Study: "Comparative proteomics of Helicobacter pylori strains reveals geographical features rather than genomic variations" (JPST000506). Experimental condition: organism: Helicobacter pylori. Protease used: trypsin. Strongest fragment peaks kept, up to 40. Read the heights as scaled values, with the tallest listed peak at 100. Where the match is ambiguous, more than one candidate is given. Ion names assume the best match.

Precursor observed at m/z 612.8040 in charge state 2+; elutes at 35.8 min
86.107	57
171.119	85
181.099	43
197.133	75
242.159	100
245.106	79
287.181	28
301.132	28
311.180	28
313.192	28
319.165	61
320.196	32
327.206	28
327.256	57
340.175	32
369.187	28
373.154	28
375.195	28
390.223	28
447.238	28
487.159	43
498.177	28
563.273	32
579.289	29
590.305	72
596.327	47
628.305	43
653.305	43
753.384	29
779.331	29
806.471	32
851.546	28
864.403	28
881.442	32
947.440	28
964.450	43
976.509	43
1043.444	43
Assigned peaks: 197.133: b2, 319.165: y3, 563.273: y10(2+), 881.442: y8, 753.384: y7, 864.403: y8-NH3
Candidate peptides:
- VPM[Oxidation]QYTVAGDK, probability 99%
Precursor mass error: +6.4 ppm | Share of listed intensity explained: 16% | Source protein: Polyisoprenoid-binding protein (F7218_01010, A0A0L0QDQ7) | Location: 127-137 | Protein's organism: Helicobacter pylori | Residues whose order the peaks leave open: Y5-A8, G9-K11